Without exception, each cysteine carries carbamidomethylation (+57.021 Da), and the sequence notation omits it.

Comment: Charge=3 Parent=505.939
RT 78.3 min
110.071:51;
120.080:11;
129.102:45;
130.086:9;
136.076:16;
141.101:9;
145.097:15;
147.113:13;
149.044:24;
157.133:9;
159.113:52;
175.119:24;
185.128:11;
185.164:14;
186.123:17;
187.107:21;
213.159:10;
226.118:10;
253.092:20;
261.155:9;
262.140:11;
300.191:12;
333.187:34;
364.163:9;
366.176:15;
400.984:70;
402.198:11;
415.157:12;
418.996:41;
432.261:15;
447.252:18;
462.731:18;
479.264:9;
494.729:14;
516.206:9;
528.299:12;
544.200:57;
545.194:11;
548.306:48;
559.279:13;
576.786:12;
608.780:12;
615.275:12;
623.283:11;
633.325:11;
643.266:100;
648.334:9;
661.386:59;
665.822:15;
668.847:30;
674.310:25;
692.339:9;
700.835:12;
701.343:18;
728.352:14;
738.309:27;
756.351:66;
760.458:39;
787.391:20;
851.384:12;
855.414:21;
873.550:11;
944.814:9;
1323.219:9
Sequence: [Formyl]-RDDEVIVLTGKDK (fair, 75%) or something else (speculative, 25%)
Precursor neutral mass: 1514.795 Da
Identified fragments:
110.071:51 = none;
120.080:11 = none;
129.102:45 = y1-H2O;
130.086:9 = y1-NH3;
136.076:16 = none;
141.101:9 = none;
145.097:15 = none;
147.113:13 = y1;
149.044:24 = none;
157.133:9 = none;
159.113:52 = none;
175.119:24 = none;
185.128:11 = none;
185.164:14 = none;
186.123:17 = none;
187.107:21 = y3-NH3 2+;
213.159:10 = none;
226.118:10 = none;
253.092:20 = none;
261.155:9 = none;
262.140:11 = y2;
300.191:12 = none;
333.187:34 = none;
364.163:9 = none;
366.176:15 = none;
400.984:70 = none;
402.198:11 = int(TGKD);
415.157:12 = b3;
418.996:41 = none;
432.261:15 = none;
447.252:18 = y4;
462.731:18 = none;
479.264:9 = none;
494.729:14 = none;
516.206:9 = a4;
528.299:12 = none;
544.200:57 = b4;
545.194:11 = none;
548.306:48 = y5;
559.279:13 = none;
576.786:12 = none;
608.780:12 = none;
615.275:12 = a5;
623.283:11 = none;
633.325:11 = none;
643.266:100 = b5;
648.334:9 = none;
661.386:59 = y6;
665.822:15 = none;
668.847:30 = none;
674.310:25 = none;
692.339:9 = none;
700.835:12 = none;
701.343:18 = none;
728.352:14 = a6;
738.309:27 = none;
756.351:66 = b6;
760.458:39 = y7;
787.391:20 = none;
851.384:12 = none;
855.414:21 = b7;
873.550:11 = y8;
944.814:9 = none;
1323.219:9 = none

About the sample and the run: The protein sample was treated with trypsin for digestion. Mass spectrometer Q Exactive, fragmentation HCD.